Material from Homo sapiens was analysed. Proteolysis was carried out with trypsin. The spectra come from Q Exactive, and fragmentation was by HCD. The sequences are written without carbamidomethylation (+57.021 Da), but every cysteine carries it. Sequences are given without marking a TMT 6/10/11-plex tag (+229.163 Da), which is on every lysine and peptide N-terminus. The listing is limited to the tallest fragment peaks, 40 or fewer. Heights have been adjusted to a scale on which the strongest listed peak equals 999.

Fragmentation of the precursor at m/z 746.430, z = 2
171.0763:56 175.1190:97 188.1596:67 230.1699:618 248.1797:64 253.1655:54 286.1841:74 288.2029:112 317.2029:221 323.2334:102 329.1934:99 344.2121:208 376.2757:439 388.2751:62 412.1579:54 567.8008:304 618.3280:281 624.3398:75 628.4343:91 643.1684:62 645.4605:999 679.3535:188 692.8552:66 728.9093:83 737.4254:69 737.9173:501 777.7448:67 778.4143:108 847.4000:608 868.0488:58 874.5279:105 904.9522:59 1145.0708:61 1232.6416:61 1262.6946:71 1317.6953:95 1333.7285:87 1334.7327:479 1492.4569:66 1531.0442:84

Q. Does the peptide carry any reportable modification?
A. None to report.

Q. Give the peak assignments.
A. 376.2757 y1 +K | 645.4605 y3 +IR | 874.5279 y5 +ND | 317.2029 b1 +S | 618.3280 b4 +VSD | 847.4000 b6 +ND | 628.4343 y3-NH3 | 388.2751 a2 | 737.4254 parent-H2O²⁺ | 737.9173 parent-NH3²⁺ | 230.1699 intact tag

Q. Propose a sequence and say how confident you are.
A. SVSDNDIRK
Posterior probability: 90%